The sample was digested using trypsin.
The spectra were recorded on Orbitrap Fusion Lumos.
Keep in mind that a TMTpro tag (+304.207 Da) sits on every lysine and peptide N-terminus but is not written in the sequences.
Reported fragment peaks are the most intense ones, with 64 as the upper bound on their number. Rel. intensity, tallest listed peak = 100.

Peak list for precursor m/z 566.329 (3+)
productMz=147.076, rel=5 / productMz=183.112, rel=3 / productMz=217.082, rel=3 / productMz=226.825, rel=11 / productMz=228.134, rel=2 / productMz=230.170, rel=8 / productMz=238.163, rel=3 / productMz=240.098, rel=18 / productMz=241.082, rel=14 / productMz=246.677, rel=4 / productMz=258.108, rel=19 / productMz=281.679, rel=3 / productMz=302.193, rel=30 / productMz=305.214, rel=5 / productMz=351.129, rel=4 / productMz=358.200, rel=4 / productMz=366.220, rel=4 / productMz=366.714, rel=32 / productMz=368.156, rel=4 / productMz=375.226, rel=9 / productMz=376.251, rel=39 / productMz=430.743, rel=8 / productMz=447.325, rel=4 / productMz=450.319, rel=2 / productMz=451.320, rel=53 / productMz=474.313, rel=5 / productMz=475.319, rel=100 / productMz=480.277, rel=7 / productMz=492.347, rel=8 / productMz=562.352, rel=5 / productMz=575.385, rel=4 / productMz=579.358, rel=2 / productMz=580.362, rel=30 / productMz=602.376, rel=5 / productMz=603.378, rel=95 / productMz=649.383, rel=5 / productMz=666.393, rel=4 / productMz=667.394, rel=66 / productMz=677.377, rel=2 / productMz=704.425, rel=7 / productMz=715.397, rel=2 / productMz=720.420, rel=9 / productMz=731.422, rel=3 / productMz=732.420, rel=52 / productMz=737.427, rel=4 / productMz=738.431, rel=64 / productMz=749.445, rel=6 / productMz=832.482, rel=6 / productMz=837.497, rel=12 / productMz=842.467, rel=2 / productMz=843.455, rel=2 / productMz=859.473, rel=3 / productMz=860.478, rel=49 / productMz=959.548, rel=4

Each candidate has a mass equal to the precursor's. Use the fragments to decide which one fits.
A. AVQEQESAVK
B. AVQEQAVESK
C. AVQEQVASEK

C, that is, AVQEQVASEK.

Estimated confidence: 99%
Peak annotations:
- 451.320: y1 +K
- 580.362: y2 +E
- 667.394: y3 +S
- 738.431: y4 +A
- 837.497: y5 +V
- 376.251: b1 +A
- 475.319: b2 +V
- 603.378: b3 +Q
- 732.420: b4 +E
- 860.478: b5 +Q
- 959.548: b6 +V
- 562.352: y2-18
- 281.679: y2-18^2+
- 649.383: y3-18
- 720.420: y4-18
- 715.397: b4-17
- 842.467: b5-18
- 843.455: b5-17
- 447.325: a2
- 575.385: a3
- 704.425: a4
- 832.482: a5
- 217.082: internal SE
- 228.134: internal VQ
- 240.098: internal QE-18
- 258.108: internal QE
- 305.214: cleaved tag